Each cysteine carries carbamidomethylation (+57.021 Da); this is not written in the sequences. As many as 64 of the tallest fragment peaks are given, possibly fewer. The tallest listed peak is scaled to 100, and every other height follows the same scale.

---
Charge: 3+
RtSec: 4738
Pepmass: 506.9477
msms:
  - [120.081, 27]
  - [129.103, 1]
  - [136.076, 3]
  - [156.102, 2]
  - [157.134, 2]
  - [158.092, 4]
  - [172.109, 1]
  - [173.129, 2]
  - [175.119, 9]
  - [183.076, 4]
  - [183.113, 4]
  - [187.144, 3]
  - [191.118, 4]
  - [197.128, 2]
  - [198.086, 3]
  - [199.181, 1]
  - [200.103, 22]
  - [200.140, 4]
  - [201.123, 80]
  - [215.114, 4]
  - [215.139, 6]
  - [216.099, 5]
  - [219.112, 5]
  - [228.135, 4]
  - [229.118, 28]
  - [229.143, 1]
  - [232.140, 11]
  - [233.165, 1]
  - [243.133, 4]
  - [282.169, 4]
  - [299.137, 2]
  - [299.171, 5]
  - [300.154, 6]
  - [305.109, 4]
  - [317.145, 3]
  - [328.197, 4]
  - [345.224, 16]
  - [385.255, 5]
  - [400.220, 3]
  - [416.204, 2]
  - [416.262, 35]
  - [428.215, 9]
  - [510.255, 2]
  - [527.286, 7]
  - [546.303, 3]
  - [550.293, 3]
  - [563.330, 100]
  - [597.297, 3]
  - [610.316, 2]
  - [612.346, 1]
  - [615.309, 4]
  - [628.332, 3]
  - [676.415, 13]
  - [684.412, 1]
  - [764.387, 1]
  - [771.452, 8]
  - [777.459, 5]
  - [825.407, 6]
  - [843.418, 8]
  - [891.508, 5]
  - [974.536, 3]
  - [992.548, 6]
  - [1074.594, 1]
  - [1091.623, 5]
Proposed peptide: DIAQVTNTLFALGR (high)
Chemical formula: C67H111N19O21 | Calculated mass: 1517.8202 Da | Error: +0.7 ppm | Matched intensity: 89% | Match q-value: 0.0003 | Protein match: Calponin-homology (CH) domain-containing protein (PSYICH_LOCUS7591, A0A9P0CUG5) | Precursor neutral mass: 1517.821 Da
Interpreted peaks: 175.119 y1, 232.140 y2, 345.224 y3, 416.262 y4, 563.330 y5, 282.169 y5²⁺, 676.415 y6, 777.459 y7, 891.508 y8, 992.548 y9, 1091.623 y10, 229.118 b2, 300.154 b3, 428.215 b4, 527.286 b5, 628.332 b6, 843.418 b8, 158.092 y1-NH3, 215.114 y2-NH3, 328.197 y3-NH3, 546.303 y5-NH3, 974.536 y9-H2O, 1074.594 y10-NH3, 510.255 b5-NH3, 610.316 b6-H2O, 825.407 b8-H2O, 201.123 a2, 400.220 a4, 172.109 internal AQ-CO, 187.144 internal TL-CO, 191.118 internal FA-CO, 197.128 internal TL-H2O, 198.086 internal TN-H2O, 200.103 internal AQ, 200.140 internal QV-CO, 215.139 internal TL, 216.099 internal TN, 219.112 internal FA, 228.135 internal QV, 299.137 internal TNT-H2O, 299.171 internal AQV, 317.145 internal TNT, 120.081 imm(F)

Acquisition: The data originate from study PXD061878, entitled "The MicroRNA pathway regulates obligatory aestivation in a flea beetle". Sample origin: Psylliodes chrysocephalus. Experimental condition: material: whole body, adult females (pool of 4). The protease here was trypsin. Fragmentation by HCD; spectra measured on Q Exactive.